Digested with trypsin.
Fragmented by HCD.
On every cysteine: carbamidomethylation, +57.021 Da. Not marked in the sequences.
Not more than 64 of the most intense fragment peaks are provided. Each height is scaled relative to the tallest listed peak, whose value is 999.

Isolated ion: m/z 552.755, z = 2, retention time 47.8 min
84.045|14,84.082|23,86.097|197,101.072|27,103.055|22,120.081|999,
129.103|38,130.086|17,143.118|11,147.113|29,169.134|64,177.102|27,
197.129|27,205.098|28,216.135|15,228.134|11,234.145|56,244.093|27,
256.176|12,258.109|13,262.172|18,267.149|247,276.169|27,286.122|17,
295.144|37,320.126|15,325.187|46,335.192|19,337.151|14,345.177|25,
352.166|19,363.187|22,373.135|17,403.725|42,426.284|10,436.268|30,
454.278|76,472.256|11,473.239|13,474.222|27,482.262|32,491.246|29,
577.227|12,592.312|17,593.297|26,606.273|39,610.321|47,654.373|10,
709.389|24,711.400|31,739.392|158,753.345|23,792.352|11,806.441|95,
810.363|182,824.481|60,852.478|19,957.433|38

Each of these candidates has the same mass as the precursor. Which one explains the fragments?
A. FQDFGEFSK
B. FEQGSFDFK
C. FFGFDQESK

C. The b and y ions that match come to 3 for A, 2 for B and 10 for C.

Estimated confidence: confident, 99%
Assigned peaks:
147.113 y_1
234.145 y_2
363.187 y_3
491.246 y_4
606.273 y_5
753.345 y_6
810.363 y_7
957.433 y_8
295.144 b_2
352.166 b_3
129.103 y_1-H2O
130.086 y_1-NH3
216.135 y_2-H2O
345.177 y_3-H2O
473.239 y_4-H2O
474.222 y_4-NH3
792.352 y_7-H2O
267.149 a_2
177.102 internal FG-CO
205.098 internal FG
244.093 internal DQ
258.109 internal QE
320.126 internal GFD
373.135 internal DQE
84.045 imm. E-H2O
84.082 imm. K-NH3
101.072 imm. Q
120.081 imm. F
Probably mixed in: RVPTPMGLPVQFTSK/3 at m/z 553.31, with b_2 256.176, y_3 335.192, b_4 454.278, y_4 482.262, y_5 610.321, y_6 709.389, b_7 739.392, y_7 806.441, b_8 852.478